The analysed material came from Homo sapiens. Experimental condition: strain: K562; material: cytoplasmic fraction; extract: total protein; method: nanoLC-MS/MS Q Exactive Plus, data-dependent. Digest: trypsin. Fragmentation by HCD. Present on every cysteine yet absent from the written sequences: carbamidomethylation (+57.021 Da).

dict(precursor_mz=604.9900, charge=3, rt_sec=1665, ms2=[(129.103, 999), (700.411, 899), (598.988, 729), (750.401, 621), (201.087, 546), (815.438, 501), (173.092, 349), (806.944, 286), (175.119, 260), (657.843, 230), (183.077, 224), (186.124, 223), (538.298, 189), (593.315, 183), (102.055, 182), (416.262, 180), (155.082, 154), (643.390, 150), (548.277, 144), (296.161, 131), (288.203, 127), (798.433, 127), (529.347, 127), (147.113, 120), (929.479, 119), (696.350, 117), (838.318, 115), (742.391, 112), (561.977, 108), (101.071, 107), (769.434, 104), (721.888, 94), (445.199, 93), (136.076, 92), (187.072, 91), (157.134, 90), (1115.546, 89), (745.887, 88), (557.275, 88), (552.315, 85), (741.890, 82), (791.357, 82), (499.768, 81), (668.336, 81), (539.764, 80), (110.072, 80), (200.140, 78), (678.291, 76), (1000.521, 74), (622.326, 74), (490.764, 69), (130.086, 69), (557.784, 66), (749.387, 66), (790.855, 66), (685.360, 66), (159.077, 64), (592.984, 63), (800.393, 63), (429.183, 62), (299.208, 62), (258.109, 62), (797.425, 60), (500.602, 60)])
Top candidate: EALGKAKDANN[Deamidated]GNLQLR
Conf.: very high, 99%
Modifications: deamidation on N11 | Precursor error: -0.4 ppm | Explained intensity: 70% | Backbone bonds with an ion: 16 of 16 | Organism: Homo sapiens | Observed mass: 1811.948 Da | Order not shown by the fragments: none
Matched peaks:
101.071  Q immonium
102.055  a1+
159.077  int. DA-CO
173.092  a2+
175.119  y1+
183.077  b2-H2O+
186.124  int. GK
187.072  int. DA
200.140  int. KA
201.087  b2+
288.203  y2+
296.161  b3-H2O+
299.208  int. LGK
416.262  y3+
490.764  b10-H2O++
499.768  b10++
500.602  y14+++
529.347  y4+
538.298  y15+++
548.277  b11-H2O++
552.315  b6-H2O+
561.977  y16+++
598.988  precursor-H2O+++
622.326  y11++
643.390  y5+
657.843  y12++
700.411  y6+
721.888  y13++
741.890  y14-NH3++
742.391  y14-NH3++ isotope
750.401  y14++
798.433  y15-NH3++
806.944  y15++
815.438  y7+
929.479  y8+
1000.521  y9+
1115.546  y10+